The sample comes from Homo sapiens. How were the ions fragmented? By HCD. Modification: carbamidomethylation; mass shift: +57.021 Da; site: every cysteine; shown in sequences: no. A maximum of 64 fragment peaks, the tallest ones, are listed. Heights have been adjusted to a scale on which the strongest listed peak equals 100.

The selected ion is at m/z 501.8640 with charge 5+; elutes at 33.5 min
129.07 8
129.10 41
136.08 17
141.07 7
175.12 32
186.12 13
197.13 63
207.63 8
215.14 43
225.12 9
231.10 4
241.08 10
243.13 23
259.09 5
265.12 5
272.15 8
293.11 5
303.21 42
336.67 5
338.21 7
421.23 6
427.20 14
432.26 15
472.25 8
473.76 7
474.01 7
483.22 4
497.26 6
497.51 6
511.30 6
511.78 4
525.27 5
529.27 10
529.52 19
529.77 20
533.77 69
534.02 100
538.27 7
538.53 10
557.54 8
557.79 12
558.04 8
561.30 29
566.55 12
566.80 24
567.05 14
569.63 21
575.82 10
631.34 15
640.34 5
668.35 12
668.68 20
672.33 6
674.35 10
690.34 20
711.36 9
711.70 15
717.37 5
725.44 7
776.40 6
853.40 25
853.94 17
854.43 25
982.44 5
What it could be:
  ELLEEGKGVIRGNKEYEEEKR (confidence 0.99)
Chemical formula: C107H177N31O38 | Share of listed intensity explained: 37% | Observed mass: 2504.284 Da
Peak annotations:
136.08 → imm Y
175.12 → y1
207.63 → y3-H2O++
215.14 → a2
225.12 → b2-H2O
243.13 → b2
272.15 → y4-H2O++
303.21 → y2
336.67 → y5-H2O++
338.21 → b3-H2O
427.20 → y6++
432.26 → y3
483.22 → y7-NH3++
561.30 → y4
569.63 → y14+++
631.34 → y16+++
672.33 → y5-H2O
674.35 → y17+++
690.34 → y5
717.37 → y18+++
853.40 → y6
853.94 → y14++
982.44 → y7